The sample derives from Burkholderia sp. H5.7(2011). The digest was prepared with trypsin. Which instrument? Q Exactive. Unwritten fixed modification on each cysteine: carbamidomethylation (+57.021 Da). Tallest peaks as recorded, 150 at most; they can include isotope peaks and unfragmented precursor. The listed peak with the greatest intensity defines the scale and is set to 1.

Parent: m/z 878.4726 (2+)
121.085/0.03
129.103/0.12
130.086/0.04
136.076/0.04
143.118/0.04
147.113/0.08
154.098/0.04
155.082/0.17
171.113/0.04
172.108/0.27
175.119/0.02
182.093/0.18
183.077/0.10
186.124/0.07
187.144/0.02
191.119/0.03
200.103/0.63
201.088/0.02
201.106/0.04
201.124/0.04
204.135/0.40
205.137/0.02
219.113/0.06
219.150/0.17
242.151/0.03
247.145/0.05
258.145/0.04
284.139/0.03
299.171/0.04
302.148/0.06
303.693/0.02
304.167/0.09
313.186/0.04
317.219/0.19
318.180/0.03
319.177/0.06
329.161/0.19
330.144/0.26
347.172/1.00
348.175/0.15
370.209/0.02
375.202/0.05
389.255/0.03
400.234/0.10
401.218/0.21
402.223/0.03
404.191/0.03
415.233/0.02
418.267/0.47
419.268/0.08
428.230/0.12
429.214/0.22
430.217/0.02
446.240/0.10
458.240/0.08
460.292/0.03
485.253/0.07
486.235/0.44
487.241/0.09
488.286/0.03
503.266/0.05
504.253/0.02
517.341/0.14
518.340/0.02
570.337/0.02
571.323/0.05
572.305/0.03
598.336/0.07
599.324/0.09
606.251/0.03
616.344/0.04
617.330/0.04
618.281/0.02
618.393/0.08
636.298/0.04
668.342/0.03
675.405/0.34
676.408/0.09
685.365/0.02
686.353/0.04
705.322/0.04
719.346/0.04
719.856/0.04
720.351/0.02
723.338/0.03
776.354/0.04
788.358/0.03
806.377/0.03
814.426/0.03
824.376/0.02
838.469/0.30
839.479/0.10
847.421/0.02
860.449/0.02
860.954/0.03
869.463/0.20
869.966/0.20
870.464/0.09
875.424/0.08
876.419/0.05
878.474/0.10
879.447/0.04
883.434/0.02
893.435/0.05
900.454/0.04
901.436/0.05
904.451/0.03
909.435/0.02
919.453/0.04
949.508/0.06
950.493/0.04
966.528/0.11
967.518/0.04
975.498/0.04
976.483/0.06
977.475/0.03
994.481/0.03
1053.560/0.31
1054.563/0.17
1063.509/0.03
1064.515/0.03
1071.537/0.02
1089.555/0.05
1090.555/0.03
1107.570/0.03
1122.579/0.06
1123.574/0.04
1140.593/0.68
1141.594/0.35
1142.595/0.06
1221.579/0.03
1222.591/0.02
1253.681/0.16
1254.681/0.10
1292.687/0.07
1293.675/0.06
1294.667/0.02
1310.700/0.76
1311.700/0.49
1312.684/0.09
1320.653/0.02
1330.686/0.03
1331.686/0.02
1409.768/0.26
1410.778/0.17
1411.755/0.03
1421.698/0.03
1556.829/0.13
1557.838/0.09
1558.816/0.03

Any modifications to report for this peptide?
The answer is no.

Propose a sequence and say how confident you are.
QAFVGLSSQYGTVTLGK (99%)

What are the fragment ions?
y1 147.113, y2 204.135, y3 317.219, y4 418.267, y5 517.341, y7 675.405, y8 838.469, y9 966.528, y10 1053.560, y11 1140.593, y12 1253.681, y13 1310.700, y14 1409.768, y15 1556.829, b2 200.103, b3 347.172, b4 446.240, b5 503.266, b6 616.344, y1-H2O 129.103, y1-NH3 130.086, y2-H2O 186.124, y9-NH3 949.508, y11-H2O 1122.579, y13-H2O 1292.687, y13-NH3 1293.675, b2-H2O 182.093, b2-NH3 183.077, b3-H2O 329.161, b3-NH3 330.144, b4-H2O 428.230, b4-NH3 429.214, b5-H2O 485.253, b5-NH3 486.235, b6-H2O 598.336, b6-NH3 599.324, b7-H2O 685.365, b7-NH3 686.353, b9-H2O 900.454, b9-NH3 901.436, b10-NH3 1064.515, b13-H2O 1320.653, b14-H2O 1421.698, a2 172.108, a3 319.177, p-H2O++ 869.463, p++ 878.474, internal GL-CO 143.118, internal GL 171.113, internal AF-CO 191.119, internal LS 201.124, internal AF 219.113, internal FV-CO 219.150, internal FV 247.145, internal GLS 258.145, internal FVG 304.167, internal AFV 318.180, internal AFVG 375.202, immonium Y 136.076, b2 M+1 201.106, y2 M+1 205.137, b3 M+1 348.175, y4 M+1 419.268, b4-NH3 M+1 430.217, b5-NH3 M+1 487.241, y5 M+1 518.340, y7 M+1 676.408, y8 M+1 839.479, p-H2O++ M+1 869.966, p-H2O++ M+2 870.464, y10 M+1 1054.563, y11-H2O M+1 1123.574, y11 M+1 1141.594, y11 M+2 1142.595, y12 M+1 1254.681, y13-NH3 M+1 1294.667, y13 M+1 1311.700, y14 M+1 1410.778, y15 M+1 1557.838

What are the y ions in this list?
y1, y2, y3, y4, y5, y7, y8, y9, y10, y11, y12, y13, y14 and y15.

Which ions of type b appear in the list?
b2, b3, b4, b5 and b6.